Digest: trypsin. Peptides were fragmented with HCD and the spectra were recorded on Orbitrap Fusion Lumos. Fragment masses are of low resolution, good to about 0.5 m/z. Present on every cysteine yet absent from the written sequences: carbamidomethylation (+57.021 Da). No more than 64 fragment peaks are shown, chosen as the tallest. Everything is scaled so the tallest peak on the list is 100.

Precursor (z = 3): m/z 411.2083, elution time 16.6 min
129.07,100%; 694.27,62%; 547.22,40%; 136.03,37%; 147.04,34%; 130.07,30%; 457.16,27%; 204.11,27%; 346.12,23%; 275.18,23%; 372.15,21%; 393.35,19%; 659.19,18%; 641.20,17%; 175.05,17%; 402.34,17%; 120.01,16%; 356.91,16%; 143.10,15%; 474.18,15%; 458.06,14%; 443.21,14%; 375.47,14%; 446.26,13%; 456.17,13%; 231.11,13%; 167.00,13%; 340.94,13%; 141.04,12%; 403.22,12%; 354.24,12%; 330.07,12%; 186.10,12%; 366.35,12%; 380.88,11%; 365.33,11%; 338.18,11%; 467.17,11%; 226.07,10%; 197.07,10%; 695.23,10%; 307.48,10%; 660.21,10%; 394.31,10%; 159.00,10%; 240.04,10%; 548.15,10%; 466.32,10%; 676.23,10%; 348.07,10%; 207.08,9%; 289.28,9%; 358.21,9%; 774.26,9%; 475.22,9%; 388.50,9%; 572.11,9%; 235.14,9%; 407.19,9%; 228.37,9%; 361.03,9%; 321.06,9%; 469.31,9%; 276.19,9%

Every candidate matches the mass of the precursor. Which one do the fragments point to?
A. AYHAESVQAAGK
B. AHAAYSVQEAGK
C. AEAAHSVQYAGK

Which one? A, AYHAESVQAAGK.

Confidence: 99%
Fragment matches: y1 147.04; y2 204.11; y3 275.18; y4 346.12; y5 474.18; b2 235.14; b3 372.15; b4 443.21; b5 572.11; b6 659.19; b6++ 330.07; y1-H2O 129.07; y2-H2O 186.10; y5-H2O 456.17; y5-NH3 457.16; a2 207.08; imm Y 136.03; b6 13C 660.21